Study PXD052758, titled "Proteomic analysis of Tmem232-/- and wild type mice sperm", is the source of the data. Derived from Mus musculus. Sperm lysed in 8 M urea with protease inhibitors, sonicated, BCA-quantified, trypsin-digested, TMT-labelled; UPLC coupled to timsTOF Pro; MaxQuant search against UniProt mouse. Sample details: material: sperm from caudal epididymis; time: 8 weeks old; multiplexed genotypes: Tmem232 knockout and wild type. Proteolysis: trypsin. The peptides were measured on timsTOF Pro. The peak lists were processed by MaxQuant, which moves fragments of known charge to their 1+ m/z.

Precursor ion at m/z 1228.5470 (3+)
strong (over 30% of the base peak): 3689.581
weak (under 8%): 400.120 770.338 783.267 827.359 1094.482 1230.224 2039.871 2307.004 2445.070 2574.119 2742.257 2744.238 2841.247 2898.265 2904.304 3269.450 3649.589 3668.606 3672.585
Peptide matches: no reliable match